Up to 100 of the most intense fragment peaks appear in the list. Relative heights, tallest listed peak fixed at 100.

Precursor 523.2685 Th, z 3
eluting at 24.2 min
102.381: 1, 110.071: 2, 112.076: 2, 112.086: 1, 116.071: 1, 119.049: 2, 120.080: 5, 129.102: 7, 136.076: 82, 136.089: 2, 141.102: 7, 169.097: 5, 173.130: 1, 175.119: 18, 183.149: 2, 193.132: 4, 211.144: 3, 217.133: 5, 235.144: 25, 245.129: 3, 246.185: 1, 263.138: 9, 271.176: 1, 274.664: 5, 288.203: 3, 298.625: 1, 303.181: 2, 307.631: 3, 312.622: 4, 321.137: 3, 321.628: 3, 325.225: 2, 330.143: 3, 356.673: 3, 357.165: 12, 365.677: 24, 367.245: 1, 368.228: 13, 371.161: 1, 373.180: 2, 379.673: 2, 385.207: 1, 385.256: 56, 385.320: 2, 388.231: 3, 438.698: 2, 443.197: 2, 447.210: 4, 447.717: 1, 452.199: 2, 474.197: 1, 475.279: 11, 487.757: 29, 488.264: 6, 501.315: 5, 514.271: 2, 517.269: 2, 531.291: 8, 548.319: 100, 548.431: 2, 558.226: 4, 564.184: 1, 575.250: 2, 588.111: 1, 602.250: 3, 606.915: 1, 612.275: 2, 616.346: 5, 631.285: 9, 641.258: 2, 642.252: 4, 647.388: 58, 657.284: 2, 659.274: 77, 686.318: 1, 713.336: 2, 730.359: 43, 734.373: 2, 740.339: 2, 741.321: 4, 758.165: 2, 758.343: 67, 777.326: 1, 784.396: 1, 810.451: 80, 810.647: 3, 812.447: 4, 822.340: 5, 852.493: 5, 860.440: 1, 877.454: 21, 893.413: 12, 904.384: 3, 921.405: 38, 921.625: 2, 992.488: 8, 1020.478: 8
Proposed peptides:
  TDRDNGVYVYPLR, probability 0.99
PTMs: none
Calculated monoisotopic mass: 1566.7791 Da
Cleavages seen: 9 of 12
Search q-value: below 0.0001
Protein: DNA-directed RNA polymerase subunit beta (rpoB, B2UQY2)
Protein positions: 690-702
Order not shown by the fragments: T1-R3, D4-N5
Labelled peaks: 548.319 is y4+; 136.076 is immonium Y; 810.451 is y6+; 659.274 is b6+; 758.343 is b7+; 647.388 is y5+; 385.256 is y3+; 921.405 is b8+; 235.144 is int. VY-CO; 175.119 is y1+; 368.228 is y3-NH3+; 893.413 is a8+; 263.138 is int. VY; 1020.478 is b9+; 531.291 is y4-NH3+; 274.664 is y4++; 741.321 is b7-NH3+; 193.132 is y3++; 642.252 is b6-NH3+; 330.143 is b6++; 321.137 is b6-H2O++; 321.628 is b6-NH3++; 602.250 is b5+; 211.144 is int. PL; 288.203 is y2+; 904.384 is b8-NH3+; 740.339 is b7-H2O+; 452.199 is b8-H2O++; 641.258 is b6-H2O+; 443.197 is int. RDNG; 373.180 is b3+; 379.673 is b7++; 183.149 is int. PL-CO; 517.269 is parent-H2O+++; 367.245 is y3-H2O+; 784.396 is parent++; 271.176 is y2-NH3+; 371.161 is b7-NH3++; 112.086 is immonium R-NH3

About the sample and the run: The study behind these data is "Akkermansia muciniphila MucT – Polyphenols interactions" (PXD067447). This one is from Akkermansia muciniphila ATCC BAA-835. Sample conditions: strain: MucT (ATCC BAA-835); material: cells; medium: basal medium; treatment: vehicle control; time: 12 h. Enzymatic digestion was performed using trypsin. Instrument and fragmentation method: Orbitrap Exploris 480, HCD.